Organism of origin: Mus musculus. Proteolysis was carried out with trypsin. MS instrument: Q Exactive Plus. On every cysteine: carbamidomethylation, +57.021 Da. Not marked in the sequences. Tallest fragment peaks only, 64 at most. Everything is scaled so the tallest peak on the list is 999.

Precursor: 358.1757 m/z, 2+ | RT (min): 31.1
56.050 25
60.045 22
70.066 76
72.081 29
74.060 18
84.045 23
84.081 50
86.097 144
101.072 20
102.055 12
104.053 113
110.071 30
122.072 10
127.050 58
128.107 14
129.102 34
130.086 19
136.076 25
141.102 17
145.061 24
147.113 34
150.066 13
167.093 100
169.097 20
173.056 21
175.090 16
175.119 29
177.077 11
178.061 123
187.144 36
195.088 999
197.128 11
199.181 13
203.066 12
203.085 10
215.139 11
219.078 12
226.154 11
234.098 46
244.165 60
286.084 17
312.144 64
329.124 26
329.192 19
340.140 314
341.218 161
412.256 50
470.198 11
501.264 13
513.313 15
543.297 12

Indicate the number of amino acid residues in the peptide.
7 amino acid residues.

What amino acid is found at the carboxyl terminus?
Lysine, written K.

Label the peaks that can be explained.
y1+ +K at 147.113, y2+ +P at 244.165, y3+ +P at 341.218, y4+ +A at 412.256, y5+ +M at 543.297, b2+ +GD at 173.056, y1-H2O+ at 129.102, y1-NH3+ at 130.086, y2-H2O+ at 226.154, b3-H2O+ at 286.084, a2+ at 145.061, imm P at 70.066, imm K-NH3 at 84.081, imm M at 104.053

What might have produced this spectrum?
GDMAPPK [99%]

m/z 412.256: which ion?
Ion y4+ is the peak at m/z 412.256: the last 4 residues (APPK), charge 1+.

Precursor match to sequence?
Since the calculated m/z is 358.1758, the error works out to -0.3 ppm.